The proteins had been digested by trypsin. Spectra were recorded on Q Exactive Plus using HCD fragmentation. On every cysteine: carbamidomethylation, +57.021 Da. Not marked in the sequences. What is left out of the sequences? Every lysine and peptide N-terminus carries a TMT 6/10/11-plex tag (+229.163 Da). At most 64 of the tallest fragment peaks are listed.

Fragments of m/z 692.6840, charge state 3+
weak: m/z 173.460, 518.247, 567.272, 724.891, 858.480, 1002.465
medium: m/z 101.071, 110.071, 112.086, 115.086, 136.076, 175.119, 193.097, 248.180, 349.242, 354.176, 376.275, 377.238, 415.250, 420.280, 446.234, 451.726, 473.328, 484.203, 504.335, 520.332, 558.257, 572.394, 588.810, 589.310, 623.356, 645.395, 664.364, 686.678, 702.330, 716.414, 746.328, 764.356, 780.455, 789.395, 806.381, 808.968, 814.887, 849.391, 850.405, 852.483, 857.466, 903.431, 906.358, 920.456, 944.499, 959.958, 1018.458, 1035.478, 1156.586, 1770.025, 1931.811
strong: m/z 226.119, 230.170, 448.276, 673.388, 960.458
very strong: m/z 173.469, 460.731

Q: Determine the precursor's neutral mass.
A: With 1.00728 as the proton mass, (m/z − 1.00728) × 3 = 2075.030 Da.

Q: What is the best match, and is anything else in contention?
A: FAPQPSSPN(deam)SSSGRPSSR
Conf.: 0.99

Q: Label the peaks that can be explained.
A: immonium Q = 101.071 | immonium R-NH3 = 112.086 | y1 = 175.119 | int. PQ = 226.119 | cleaved tag = 230.170 | a1 = 349.242 | b1 = 377.238 | a2 = 420.280 | y4 = 446.234 | b2 = 448.276 | y9-H2O++ = 451.726 | y9++ = 460.731 | int. PSSPN(deam) = 484.203 | y10++ = 518.247 | y11-NH3++ = 558.257 | y17+++ = 567.272 | a4 = 645.395 | b4 = 673.388 | parent-H2O+++ = 686.678 | y14++ = 702.330 | y16-NH3++ = 806.381 | y16++ = 814.887 | y17++ = 850.405 | b6 = 857.466 | y9-NH3 = 903.431 | y9 = 920.456 | b7 = 944.499 | y10-NH3 = 1018.458 | y10 = 1035.478 | b9 = 1156.586